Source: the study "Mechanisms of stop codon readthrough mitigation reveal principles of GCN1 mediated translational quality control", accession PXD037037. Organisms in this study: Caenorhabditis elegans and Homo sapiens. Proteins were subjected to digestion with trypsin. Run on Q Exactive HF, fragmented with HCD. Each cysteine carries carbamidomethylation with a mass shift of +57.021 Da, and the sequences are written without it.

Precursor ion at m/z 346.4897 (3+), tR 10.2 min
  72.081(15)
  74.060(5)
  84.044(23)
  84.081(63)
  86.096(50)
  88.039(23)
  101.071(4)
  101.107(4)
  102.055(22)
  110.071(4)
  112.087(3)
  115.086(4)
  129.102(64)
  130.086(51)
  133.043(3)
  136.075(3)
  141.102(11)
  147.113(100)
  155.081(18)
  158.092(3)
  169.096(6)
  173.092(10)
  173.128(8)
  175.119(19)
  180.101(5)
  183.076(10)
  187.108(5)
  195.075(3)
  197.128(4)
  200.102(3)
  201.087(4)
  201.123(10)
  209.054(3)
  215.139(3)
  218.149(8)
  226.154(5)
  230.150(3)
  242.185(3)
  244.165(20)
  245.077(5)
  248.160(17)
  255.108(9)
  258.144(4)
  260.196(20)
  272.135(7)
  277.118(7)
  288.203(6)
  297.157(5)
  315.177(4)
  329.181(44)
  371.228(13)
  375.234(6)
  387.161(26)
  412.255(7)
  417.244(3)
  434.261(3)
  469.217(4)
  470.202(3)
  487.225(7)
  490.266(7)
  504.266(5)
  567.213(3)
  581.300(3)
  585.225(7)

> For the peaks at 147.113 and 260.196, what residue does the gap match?
Observed 113.083, residue mass 113.084, matched to leucine or isoleucine (L/I).

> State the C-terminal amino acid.
K, lysine.

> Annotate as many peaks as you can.
147.113 = y1, 74.060 = y1++, 260.196 = y2, 504.266 = y4, 272.135 = b2, 387.161 = b3, 129.102 = y1-H2O, 130.086 = y1-NH3, 242.185 = y2-H2O, 371.228 = y3-H2O, 255.108 = b2-NH3, 470.202 = b4-CH4SO, 585.225 = b5-CH4SO, 88.039 = a1, 84.044 = E-H2O immonium, 84.081 = K-NH3 immonium, 86.096 = L/I immonium, 101.107 = K immonium, 102.055 = E immonium, 112.087 = R-NH3 immonium

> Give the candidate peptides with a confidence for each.
- DRDM(ox)DELK [0.99]

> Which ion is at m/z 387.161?
Ion: b3. m/z: 387.161. Corresponds to the first 3 residues (DRD), charge 1+.

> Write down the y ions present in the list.
y1, y2 and y4.

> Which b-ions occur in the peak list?
b2 and b3.